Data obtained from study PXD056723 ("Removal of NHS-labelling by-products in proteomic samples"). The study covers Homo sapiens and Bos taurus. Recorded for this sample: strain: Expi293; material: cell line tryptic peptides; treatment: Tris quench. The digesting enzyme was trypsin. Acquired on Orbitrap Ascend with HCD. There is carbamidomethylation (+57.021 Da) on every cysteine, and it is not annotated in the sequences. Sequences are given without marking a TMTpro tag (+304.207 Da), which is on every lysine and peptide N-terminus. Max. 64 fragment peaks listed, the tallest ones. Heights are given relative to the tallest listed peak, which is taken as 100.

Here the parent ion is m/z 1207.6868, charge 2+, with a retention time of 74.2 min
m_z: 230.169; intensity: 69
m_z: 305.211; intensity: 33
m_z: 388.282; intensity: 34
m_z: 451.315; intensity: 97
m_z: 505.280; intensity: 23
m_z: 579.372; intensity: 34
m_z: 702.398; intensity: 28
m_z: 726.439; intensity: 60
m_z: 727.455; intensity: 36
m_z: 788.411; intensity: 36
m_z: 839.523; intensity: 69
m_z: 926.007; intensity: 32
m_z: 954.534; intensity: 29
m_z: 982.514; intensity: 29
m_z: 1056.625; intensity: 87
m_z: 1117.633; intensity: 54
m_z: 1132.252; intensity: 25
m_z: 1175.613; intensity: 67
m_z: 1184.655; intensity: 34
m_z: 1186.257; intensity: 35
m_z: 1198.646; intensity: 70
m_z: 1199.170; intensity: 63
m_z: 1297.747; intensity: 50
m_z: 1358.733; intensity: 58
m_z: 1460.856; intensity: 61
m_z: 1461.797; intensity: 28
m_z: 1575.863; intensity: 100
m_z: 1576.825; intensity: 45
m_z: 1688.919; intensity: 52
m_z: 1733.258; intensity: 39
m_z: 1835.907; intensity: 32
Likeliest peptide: GFKDQIYDIFQK
Confidence: near certain, 99%
Theoretical neutral mass: 2413.3827 Da; Error: -9.8 ppm; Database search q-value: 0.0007; Residues the ladder does not order: G1-D4, Q5-D8
Fragment ions:
- 305.211: tag ion
- 451.315: y1+
- 579.372: y2+
- 726.439: y3+
- 839.523: y4+
- 1056.625: b4+
- 1199.170: p-NH3++
- 1575.863: b8+
- 1688.919: b9+